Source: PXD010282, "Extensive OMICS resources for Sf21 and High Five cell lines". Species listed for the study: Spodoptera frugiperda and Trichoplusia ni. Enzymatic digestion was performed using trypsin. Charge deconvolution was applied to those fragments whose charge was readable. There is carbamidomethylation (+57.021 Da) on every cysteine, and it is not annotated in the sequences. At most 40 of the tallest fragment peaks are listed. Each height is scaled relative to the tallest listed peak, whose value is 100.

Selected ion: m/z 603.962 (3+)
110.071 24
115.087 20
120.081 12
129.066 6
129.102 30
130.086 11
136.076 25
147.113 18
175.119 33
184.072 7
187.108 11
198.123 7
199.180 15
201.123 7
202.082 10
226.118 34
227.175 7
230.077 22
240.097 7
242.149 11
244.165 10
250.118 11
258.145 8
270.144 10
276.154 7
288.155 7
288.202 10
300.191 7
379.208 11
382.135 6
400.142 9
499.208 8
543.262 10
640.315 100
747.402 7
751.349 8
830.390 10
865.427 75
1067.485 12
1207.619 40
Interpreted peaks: 110.071 H immonium | 175.119 y(1) | 187.108 SV internal | 198.123 PQ-CO internal | 199.180 LI-CO internal | 201.123 IS internal | 202.082 a(2) | 226.118 PQ internal | 227.175 LI internal | 230.077 b(2) | 270.144 TSV-H2O internal | 288.155 TSV internal | 300.191 SVL internal | 400.142 b(4)-H2O | 543.262 y(5) | 640.315 y(6) | 751.349 y(7)-NH3 | 865.427 y(8) | 1067.485 y(10)
Candidates:
1. NDTSVLISDPQPSGSHR 0.90
Mods: none
Molecular formula: C74H120N24O29
Intensity explained: 60%
Cleavages seen: 6 of 16
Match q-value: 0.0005
Source protein: alpha-1,2-Mannosidase (LOC118263656, A0A9R0E6P9)
Protein's organism: Spodoptera frugiperda
Measured neutral mass: 1808.864 Da
Order not shown by the fragments: N1-D2, T3-I7, S8-D9, P10-Q11, S13-H16